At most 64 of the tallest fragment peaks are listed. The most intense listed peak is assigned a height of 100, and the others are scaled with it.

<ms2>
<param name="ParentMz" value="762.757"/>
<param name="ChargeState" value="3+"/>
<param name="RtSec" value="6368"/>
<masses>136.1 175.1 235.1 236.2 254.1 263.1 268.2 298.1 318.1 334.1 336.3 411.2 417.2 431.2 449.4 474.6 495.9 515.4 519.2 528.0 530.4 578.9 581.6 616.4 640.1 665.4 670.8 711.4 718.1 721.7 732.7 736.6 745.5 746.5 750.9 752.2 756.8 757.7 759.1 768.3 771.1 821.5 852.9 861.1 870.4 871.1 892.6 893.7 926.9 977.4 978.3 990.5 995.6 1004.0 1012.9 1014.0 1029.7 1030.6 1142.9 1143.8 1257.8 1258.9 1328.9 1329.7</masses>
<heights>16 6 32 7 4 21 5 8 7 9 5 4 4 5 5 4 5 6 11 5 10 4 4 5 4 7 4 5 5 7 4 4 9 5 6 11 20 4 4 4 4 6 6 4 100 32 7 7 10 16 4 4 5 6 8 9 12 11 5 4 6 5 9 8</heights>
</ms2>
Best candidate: VYATLPEAIADLHFLLATTAR
Conf.: almost certain, 99%
Monoisotopic mass: 2285.2420 Da | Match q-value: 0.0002
Fragment ions:
* 136.1 = immonium Y
* 175.1 = y1+
* 235.1 = a2+
* 263.1 = b2+
* 334.1 = b3+
* 417.2 = b4-H2O+
* 519.2 = y5+
* 530.4 = b5-H2O+
* 721.7 = y13++
* 745.5 = y7+
* 746.5 = y7+ iso1
* 821.5 = y15++
* 870.4 = y16++
* 892.6 = y8+
* 926.9 = y17++
* 977.4 = y18++
* 1012.9 = y19++
* 1029.7 = y9+ or b10+
* 1142.9 = y10+
* 1143.8 = y10+ iso1
* 1328.9 = y12+
* 1329.7 = y12+ iso1

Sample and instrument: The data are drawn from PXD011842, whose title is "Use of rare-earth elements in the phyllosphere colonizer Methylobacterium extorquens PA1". Taxonomy: Methylorubrum extorquens PA1. Sample conditions: strain: PA1; material: bacterial cells. Digestion enzyme: trypsin. Run on Orbitrap Fusion, fragmented with HCD. Fragment m/z values are accurate only to about 0.5.